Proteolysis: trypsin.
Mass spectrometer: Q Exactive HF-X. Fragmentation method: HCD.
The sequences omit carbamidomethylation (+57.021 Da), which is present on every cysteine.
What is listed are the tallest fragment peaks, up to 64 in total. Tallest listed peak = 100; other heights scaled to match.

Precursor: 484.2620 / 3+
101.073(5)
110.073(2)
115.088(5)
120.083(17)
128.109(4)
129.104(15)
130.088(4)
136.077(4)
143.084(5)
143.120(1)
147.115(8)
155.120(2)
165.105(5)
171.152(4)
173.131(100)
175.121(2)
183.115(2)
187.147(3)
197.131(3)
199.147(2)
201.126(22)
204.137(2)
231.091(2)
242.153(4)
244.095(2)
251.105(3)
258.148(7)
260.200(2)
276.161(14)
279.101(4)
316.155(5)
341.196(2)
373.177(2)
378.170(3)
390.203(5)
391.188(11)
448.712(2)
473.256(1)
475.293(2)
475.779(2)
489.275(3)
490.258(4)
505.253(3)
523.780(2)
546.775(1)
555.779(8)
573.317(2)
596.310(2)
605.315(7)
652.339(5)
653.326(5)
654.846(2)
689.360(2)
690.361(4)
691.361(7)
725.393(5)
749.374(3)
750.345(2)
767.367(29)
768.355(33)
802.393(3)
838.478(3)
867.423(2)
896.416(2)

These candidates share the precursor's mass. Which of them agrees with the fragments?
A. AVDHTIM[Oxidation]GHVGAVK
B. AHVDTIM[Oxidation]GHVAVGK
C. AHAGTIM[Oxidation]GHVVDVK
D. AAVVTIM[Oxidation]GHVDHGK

D; AAVVTIM[Oxidation]GHVDHGK.

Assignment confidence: confident
Peaks accounted for:
129.10  y_1-H2O
555.78  y_10(2+)
147.12  y_1
605.32  y_11(2+)
143.08  b_2
115.09  a_2
690.36  y_13(2+)
130.09  y_1-NH3
242.15  b_3
749.37  y_7
489.28  b_10-H2O(2+)
505.25  y_9(2+)
448.71  y_8(2+)
341.20  y_3
896.42  y_8
204.14  y_2
523.78  y_10-CH4SO(2+)
110.07  Imm-H
654.85  y_12(2+)
573.32  y_11-CH4SO(2+)
596.31  y_11-H2O(2+)
473.26  y_9-CH4SO(2+)
Further peaks fit a co-eluting peptide: TVDYVNEK, 2+, precursor 484.25. Ions: b_2 201.13, y_2 276.16, b_3 316.16, y_3 390.20, y_5 652.34, y_6 767.37